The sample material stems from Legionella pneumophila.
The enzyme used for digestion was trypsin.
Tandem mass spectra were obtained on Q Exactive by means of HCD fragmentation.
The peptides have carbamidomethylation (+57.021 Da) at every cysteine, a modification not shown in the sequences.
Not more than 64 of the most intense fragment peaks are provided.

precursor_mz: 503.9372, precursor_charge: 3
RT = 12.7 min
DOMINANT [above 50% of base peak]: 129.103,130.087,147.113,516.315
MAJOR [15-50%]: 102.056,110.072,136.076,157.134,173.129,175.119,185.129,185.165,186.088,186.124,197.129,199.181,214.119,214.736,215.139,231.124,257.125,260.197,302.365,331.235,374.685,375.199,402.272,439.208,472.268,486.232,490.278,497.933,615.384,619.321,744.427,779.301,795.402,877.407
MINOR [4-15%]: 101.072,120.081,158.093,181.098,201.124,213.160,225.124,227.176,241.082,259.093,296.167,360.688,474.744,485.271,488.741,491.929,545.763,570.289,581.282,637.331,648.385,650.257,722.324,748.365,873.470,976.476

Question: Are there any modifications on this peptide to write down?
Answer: Nope.

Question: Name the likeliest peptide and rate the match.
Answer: EIKHEEEVNAALK (confidence 99%)

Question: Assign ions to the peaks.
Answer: 129.103 = y1-H2O, 147.113 = y1, 130.087 = y1-NH3, 516.315 = y5, 102.056 = a1, 157.134 = int. AL-CO, 260.197 = y2, 615.384 = y6, 215.139 = a2, 374.685 = b6-H2O(2+), 497.933 = p-H2O(3+), 402.272 = y4, 185.129 = int. AL, 744.427 = y7, 877.407 = b7-H2O, 110.072 = Imm-H, 186.124 = int. VN-CO, 439.208 = b7-H2O(2+), 257.125 = int. NAA, 490.278 = b4-H2O, 619.321 = b5-H2O, 186.088 = int. NA, 331.235 = y3, 214.119 = int. VN, 241.082 = int. EE-H2O, 748.365 = b6-H2O, 873.470 = y8, 570.289 = y10(2+), 259.093 = int. EE, 545.763 = b9-H2O(2+), 158.093 = int. NA-CO, 976.476 = b8-H2O, 581.282 = b10-H2O(2+), 637.331 = b5, 488.741 = b8-H2O(2+), 225.124 = b2-H2O